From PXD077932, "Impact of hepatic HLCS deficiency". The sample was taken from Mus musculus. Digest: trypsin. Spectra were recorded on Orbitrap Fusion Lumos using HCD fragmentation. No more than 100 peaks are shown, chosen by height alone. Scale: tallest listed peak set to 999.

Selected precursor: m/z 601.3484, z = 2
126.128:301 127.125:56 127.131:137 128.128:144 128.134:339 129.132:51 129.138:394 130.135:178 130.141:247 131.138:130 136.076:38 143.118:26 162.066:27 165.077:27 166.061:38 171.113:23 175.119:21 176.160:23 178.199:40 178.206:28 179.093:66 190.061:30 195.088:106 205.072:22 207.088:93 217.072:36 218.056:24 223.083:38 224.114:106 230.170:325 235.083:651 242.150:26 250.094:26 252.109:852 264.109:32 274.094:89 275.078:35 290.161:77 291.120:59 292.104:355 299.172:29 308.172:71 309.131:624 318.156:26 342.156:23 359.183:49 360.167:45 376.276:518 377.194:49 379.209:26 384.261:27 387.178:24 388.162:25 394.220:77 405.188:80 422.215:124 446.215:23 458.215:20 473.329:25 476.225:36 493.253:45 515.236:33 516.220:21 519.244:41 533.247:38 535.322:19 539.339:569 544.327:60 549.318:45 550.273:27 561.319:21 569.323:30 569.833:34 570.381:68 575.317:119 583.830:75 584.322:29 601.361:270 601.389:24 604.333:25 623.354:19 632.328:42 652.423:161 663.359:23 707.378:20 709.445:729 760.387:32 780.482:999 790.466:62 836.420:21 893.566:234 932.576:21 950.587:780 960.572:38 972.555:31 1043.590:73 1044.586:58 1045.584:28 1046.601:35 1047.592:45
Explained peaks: 376.276: y1 | 539.339: y2 | 652.423: y3 | 709.445: y4 | 780.482: y5 | 893.566: y6 | 950.587: y7 | 544.327: y8++ | 252.109: b2 | 309.131: b3 | 422.215: b4 | 493.253: b5 | 550.273: b6 | 663.359: b7 | 235.083: b2-NH3 | 291.120: b3-H2O | 292.104: b3-NH3 | 405.188: b4-NH3 | 476.225: b5-NH3 | 533.247: b6-NH3 | 224.114: a2 | 394.220: a4 | 143.118: int GI-CO | 171.113: int GI | 195.088: int HG | 242.150: int GIA | 299.172: int GIAG | 308.172: int HGI | 379.209: int HGIA | 136.076: imm. Y | 230.170: cleaved tag | 126.128: reporter ion | 127.125: reporter ion | 127.131: reporter ion | 128.128: reporter ion | 128.134: reporter ion | 129.132: reporter ion | 129.138: reporter ion | 130.135: reporter ion | 130.141: reporter ion | 131.138: reporter ion
Proposed peptide: NHGIAGLYK(tmt) - 99%
Formula: C52[13C]4H89N14[15N]O14
Mass error: +0.4 ppm
Intensity explained: 80%
Cleavages seen: 8 of 8
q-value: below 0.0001
Source protein: Mitochondrial glutamate carrier 1 (Slc25a22, Q9D6M3)
Residues: 180-188
Stretches of unproven order: none